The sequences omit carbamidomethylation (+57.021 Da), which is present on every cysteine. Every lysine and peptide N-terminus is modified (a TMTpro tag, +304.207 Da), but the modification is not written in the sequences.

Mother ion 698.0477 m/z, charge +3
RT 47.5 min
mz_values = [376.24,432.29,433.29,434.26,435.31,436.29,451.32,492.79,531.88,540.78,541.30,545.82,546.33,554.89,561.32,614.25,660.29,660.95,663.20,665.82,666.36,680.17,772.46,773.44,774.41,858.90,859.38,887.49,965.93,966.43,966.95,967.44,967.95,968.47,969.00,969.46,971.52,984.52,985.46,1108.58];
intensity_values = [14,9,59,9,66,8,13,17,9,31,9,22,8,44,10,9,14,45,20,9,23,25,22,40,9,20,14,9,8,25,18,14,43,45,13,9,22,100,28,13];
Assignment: APTQAPTHPDASYK [99%]
Precursor error: -1.6 ppm
Matched intensity: 61%
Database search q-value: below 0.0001
Source protein: Putative secreted tripeptidylaminopeptidase (KY5_6208c, A0A291QI84)
Location: 166-179
Order not shown by the fragments: T3-A5, P6-T7, A11-S12
Ion assignments: 984.52: y6+; 433.29: y1-H2O+; 660.95: b10++; 554.89: b8++; 773.44: b5+; 540.78: y12+++; 985.46: y6+ isotope; 966.43: y6-H2O+; 971.52: b7+; 772.46: y4+; 545.82: b8-H2O++; 858.90: y13++; 492.79: y6++; 660.29: y9++; 376.24: b1+; 1108.58: b8+; 451.32: y1+; 561.32: y7++; 774.41: b5+ isotope; 614.25: y2+; 887.49: y5+

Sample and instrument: This sample is of Streptomyces formicae origin. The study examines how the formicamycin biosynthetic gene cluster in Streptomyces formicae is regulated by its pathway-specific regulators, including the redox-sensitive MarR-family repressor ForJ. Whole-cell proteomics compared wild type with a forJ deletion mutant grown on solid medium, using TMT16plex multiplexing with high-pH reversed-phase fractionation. Conditions of this sample: material: whole-cell biomass; medium: SFM agar; time: 5 days growth. The proteins underwent trypsin digestion. Recorded with CID fragmentation (instrument: Orbitrap Eclipse). Fragment m/z values are accurate only to about 0.5.